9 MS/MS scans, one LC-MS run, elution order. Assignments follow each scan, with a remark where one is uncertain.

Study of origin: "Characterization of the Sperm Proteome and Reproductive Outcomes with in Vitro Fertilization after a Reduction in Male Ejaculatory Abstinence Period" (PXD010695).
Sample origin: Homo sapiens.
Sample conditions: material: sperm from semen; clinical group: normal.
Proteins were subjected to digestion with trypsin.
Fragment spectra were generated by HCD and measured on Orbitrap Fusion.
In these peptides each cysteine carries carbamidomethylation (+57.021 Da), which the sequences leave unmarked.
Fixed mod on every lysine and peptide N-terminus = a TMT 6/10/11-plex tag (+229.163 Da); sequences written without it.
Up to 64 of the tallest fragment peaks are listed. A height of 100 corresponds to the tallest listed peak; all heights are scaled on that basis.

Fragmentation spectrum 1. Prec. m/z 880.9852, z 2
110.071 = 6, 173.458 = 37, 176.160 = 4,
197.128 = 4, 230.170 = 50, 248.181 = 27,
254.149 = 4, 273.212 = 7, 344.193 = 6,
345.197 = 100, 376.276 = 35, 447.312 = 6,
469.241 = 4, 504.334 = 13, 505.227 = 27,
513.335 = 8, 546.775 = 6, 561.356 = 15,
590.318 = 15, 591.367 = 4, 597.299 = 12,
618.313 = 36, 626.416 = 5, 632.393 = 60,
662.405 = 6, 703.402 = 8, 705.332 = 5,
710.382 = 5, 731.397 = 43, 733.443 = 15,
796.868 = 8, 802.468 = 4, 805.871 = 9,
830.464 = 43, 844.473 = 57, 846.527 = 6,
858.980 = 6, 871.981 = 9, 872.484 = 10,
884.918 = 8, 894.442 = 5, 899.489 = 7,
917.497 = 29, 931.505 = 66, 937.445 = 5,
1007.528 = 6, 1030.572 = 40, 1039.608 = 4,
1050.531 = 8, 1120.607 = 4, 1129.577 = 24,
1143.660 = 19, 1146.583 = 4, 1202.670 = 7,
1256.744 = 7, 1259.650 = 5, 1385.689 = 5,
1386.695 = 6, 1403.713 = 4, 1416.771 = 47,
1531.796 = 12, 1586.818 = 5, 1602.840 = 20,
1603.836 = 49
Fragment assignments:
376.276: y1
447.312: y2
504.334: y3
561.356: y4
632.393: y5
844.473: y7
931.505: y8
1030.572: y9
1143.660: y10
1256.744: y11
1416.771: y12
345.197: b1
505.227: b2
618.313: b3
731.397: b4
830.464: b5
917.497: b6
1129.577: b8
1385.689: b12
899.489: b6-H2O
590.318: a3
703.402: a4
802.468: a5
871.981: prec-H2O 2+
230.170: intact tag
872.484: prec-H2O 2+ isotope
1386.695: b12 isotope
Plausible peptides:
- N(deam)CIIVSPDAGGAK | 99%
Calculated monoisotopic mass: 1759.9544 Da
Precursor mass error: +0.8 ppm
Bond coverage: 11 of 12

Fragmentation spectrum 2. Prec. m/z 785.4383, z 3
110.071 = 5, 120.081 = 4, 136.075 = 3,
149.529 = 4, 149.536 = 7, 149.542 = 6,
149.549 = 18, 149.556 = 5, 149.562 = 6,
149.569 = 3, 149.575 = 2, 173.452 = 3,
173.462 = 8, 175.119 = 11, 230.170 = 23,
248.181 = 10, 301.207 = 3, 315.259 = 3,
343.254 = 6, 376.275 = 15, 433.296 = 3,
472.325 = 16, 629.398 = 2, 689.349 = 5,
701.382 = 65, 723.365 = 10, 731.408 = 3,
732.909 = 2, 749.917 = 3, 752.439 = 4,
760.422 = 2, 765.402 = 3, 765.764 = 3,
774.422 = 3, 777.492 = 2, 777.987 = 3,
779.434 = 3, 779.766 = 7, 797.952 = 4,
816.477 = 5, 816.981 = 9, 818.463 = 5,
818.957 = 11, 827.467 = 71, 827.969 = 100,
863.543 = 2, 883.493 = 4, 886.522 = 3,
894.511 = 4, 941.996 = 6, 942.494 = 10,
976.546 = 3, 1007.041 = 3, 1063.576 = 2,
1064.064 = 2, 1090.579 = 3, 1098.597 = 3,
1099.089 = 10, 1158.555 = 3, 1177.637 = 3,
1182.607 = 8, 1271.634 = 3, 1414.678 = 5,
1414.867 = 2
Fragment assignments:
175.119: y1
472.325: y4
894.511: y8
1177.637: y11
816.477: y13 2+
343.254: b1
723.365: b4
941.996: b13 2+
315.259: a1
779.434: prec-H2O 3+
779.766: prec-NH3 3+
110.071: imm. H
230.170: intact tag
816.981: y13 2+ isotope
942.494: b13 2+ isotope
Plausible peptides:
- LGWDPKPGEGHLDALLR with a sodium ion in place of a proton (+21.982 Da) (unlocalised) | 40%

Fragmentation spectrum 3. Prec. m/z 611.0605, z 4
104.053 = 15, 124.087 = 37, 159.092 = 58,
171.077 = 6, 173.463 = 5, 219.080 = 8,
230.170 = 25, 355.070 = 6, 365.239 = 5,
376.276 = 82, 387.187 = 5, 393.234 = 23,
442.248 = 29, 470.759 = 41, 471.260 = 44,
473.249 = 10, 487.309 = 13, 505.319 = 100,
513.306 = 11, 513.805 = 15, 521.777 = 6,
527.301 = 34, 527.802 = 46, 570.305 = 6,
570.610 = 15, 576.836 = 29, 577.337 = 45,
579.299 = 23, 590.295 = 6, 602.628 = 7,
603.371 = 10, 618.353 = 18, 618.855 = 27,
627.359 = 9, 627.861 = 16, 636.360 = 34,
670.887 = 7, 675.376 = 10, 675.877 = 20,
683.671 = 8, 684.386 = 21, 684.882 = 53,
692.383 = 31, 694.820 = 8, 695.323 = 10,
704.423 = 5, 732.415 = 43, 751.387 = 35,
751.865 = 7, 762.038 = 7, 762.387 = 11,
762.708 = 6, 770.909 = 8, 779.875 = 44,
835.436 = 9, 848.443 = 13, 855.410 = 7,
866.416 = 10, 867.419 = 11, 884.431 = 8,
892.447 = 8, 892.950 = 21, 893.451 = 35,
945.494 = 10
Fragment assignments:
376.276: y1
505.319: y2
636.360: y3
387.187: y4 2+
855.410: y12 2+
570.610: y12 3+
683.671: y15 3+
393.234: b1
603.371: b3
732.415: b4
576.836: b8 2+
627.359: b9 2+
684.386: b10 2+
487.309: y2-H2O
618.353: y3-H2O
675.376: b10-H2O 2+
365.239: a1
704.423: a4
104.053: imm. M
159.092: imm. W
230.170: intact tag
Plausible peptides:
- YPIEHGIITNWDDMEK and a sodium ion in place of a proton (+21.982 Da), position not fixed by the fragments | 90%

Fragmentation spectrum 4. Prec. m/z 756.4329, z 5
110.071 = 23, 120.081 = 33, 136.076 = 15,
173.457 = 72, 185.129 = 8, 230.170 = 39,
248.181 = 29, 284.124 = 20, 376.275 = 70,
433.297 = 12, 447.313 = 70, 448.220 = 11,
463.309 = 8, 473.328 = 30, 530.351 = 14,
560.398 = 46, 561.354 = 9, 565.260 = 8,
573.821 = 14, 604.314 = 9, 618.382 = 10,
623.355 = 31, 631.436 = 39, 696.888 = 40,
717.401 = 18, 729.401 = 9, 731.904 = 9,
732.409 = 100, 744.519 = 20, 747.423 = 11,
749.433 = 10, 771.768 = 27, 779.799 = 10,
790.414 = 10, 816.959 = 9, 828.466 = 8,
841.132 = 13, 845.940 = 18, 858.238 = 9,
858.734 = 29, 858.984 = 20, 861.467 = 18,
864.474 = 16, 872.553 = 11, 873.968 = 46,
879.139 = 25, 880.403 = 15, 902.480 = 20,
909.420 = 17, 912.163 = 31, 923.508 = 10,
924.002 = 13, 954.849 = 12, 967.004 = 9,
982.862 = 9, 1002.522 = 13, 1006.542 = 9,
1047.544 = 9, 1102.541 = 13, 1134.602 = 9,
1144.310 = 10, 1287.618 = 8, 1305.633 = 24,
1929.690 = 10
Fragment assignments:
376.275: y1
447.313: y2
560.398: y3
631.436: y4
744.519: y5
573.821: b6 2+
623.355: b7 2+
696.888: b8 2+
732.409: b9 2+
873.968: b12 2+
923.508: b13 2+
879.139: b18 3+
912.163: b19 3+
954.849: b20 3+
185.129: int(AL)
284.124: int(PAD)
120.081: imm. F
230.170: intact tag
Plausible peptides:
- KLGN(deam)NCVFAPADVTSEKDVQTALALAK | 85%
- KLGNN(deam)CVFAPADVTSEKDVQTALALAK | 10%
Same sequence; the site is what is uncertain.
Calculated monoisotopic mass: 3777.1158 Da
Precursor mass error: +3.3 ppm
Bond coverage: 14 of 26
Protein's organism: Homo sapiens

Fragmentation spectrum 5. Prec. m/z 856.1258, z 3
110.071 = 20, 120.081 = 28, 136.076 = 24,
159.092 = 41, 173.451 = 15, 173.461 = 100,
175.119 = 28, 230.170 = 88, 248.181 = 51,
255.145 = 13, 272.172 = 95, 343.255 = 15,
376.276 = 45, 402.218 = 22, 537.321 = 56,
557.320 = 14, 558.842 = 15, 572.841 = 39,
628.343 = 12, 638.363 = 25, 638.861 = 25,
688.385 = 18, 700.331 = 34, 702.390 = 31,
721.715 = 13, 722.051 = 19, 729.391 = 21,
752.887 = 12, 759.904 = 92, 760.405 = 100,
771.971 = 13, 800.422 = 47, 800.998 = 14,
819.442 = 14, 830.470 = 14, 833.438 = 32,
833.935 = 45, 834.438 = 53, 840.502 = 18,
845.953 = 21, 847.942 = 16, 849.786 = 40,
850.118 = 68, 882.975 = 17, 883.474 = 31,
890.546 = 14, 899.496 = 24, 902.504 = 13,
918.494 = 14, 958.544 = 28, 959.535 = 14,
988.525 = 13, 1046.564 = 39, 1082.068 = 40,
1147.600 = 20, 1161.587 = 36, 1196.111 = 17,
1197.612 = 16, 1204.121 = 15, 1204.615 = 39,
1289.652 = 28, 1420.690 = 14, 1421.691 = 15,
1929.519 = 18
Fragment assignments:
175.119: y1
272.172: y2
628.343: y5
729.391: y6
800.422: y7
899.496: y8
1046.564: y9
1161.587: y10
1289.652: y11
1420.690: y12
1082.068: y17 2+
721.715: y17 3+
402.218: b2
537.321: b6 2+
572.841: b7 2+
638.363: b8 2+
702.390: b9 2+
759.904: b10 2+
833.438: b11 2+
882.975: b12 2+
918.494: b13 2+
255.145: y2-NH3
849.786: prec-NH3 3+
120.081: imm. F
230.170: intact tag
638.861: b8 2+ isotope
722.051: y17 3+ isotope
760.405: b10 2+ isotope
833.935: b11 2+ isotope
834.438: b11 2+ 2nd isotope
850.118: prec-NH3 3+ isotope
883.474: b12 2+ isotope
1421.691: y12 isotope
Plausible peptides:
- GDKVTNAMQDFVATNLEPR isolated at M+2 | 99%
Calculated monoisotopic mass: 2563.3470 Da
Bond coverage: 12 of 18
Protein's organism: Homo sapiens

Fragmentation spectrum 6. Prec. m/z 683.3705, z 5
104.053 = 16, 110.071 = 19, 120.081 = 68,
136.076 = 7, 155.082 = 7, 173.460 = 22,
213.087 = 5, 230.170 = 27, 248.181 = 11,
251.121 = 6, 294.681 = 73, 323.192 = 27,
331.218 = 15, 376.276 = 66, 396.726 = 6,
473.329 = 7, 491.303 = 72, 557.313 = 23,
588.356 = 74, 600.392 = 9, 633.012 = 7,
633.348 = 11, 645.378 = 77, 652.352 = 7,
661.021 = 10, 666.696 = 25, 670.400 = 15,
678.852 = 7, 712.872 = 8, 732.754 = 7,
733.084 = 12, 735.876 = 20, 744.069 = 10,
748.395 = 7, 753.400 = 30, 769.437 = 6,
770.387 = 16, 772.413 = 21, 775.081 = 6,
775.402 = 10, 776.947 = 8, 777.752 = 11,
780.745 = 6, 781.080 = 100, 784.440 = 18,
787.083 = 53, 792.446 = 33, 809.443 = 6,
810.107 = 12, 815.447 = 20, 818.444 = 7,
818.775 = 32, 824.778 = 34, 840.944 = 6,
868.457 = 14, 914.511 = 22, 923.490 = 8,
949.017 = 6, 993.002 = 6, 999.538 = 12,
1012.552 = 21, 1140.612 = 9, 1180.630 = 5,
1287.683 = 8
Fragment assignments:
376.276: y1
491.303: y2
588.356: y3
294.681: y3 2+
645.378: y4
323.192: y4 2+
792.446: y5
396.726: y5 2+
331.218: b1
557.313: b3
670.400: b4
784.440: b5
1012.552: b7
1140.612: b8
1287.683: b9
712.872: b10 2+
770.387: b11 2+
949.017: b12 2+
633.012: b12 3+
999.538: b13 2+
666.696: b13 3+
753.400: b15 3+
787.083: b16 3+
824.778: b17 3+
155.082: int(GP)
213.087: int(PD)
104.053: imm. M
110.071: imm. H
120.081: imm. F
136.076: imm. Y
230.170: intact tag
633.348: b12 3+ isotope
Plausible peptides:
- TPELNLDQFHDKTPYTIM(ox)FGPDK isolated at M+2 | 70%
- TPELNLDQFHDKTP(ox)YTIMFGPDK isolated at M+2 | 20%
Same sequence; the site is what is uncertain.
Protein's organism: Homo sapiens

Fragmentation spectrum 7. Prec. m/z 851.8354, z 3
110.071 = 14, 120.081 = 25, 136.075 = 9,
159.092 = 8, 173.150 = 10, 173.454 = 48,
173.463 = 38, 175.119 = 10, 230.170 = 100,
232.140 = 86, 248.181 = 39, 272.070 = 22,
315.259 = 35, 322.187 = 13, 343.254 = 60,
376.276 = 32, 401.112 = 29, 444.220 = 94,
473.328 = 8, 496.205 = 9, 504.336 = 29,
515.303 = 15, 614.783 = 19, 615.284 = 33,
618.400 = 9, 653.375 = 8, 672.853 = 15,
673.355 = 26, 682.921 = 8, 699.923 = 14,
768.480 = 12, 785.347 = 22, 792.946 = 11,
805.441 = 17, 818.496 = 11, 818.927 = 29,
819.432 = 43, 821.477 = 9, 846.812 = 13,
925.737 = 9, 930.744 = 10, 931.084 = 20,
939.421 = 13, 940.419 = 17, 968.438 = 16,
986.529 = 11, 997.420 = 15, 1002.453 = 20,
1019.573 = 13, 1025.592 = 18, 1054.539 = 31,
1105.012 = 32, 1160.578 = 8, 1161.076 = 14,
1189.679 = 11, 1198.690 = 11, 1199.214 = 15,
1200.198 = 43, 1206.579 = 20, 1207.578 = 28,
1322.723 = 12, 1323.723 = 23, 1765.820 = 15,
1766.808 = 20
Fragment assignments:
376.276: y1
504.336: y2
805.441: y4
1019.573: y6
1189.679: y8
515.303: b3
618.400: b7 2+
682.921: b8 2+
818.496: b11 2+
1025.592: b14 2+
110.071: imm. H
159.092: imm. W
230.170: intact tag
Plausible peptides:
- VGEHILKEGLTIWN(deam)QK | 80%

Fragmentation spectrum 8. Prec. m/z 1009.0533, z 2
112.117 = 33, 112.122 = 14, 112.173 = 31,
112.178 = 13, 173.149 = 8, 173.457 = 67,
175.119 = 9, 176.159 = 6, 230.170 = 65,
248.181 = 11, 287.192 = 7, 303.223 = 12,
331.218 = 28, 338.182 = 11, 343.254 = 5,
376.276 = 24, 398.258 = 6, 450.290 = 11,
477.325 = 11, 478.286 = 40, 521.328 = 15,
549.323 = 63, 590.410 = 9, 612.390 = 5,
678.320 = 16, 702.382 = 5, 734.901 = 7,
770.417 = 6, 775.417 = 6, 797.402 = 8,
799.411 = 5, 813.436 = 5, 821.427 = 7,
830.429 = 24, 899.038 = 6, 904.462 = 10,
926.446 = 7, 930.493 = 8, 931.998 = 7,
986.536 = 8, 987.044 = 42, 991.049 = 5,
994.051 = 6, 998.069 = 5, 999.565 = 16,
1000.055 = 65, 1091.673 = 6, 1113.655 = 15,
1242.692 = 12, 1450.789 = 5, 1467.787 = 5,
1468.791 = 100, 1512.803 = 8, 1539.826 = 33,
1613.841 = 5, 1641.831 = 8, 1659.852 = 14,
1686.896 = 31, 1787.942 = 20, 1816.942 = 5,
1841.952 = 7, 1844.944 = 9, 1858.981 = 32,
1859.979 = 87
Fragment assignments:
376.276: y1
477.325: y2
590.410: y3
1091.673: y8
1242.692: y9
1468.791: y11
734.901: y11 2+
1539.826: y12
770.417: y12 2+
1686.896: y13
331.218: b1
478.286: b2
549.323: b3
775.417: b5
926.446: b6
1641.831: b13
1450.789: y11-H2O
303.223: a1
450.290: a2
521.328: a3
1613.841: a13
1000.055: prec-H2O 2+
230.170: intact tag
Plausible peptides:
- TFAPEEISAMVLTK, carrying a sodium ion in place of a proton (+21.982 Da) at an undetermined site | 90%
Protein's organism: Homo sapiens

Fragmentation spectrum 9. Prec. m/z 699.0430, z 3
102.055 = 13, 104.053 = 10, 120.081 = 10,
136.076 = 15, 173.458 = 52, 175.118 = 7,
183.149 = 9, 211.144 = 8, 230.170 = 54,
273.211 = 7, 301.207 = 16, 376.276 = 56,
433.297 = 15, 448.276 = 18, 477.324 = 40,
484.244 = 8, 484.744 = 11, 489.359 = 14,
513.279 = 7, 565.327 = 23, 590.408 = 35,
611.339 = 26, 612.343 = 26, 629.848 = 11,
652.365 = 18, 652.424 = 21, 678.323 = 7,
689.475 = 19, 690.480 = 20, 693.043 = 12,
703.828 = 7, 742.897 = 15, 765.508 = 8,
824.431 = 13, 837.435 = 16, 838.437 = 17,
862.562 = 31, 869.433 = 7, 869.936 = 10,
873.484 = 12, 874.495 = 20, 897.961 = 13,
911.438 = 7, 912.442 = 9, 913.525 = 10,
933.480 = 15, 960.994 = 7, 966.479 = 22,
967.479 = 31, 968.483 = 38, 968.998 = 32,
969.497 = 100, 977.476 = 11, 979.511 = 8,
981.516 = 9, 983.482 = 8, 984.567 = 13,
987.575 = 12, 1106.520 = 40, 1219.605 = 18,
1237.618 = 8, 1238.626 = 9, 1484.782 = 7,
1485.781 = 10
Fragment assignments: no ion series assigned
Plausible peptides: no confident match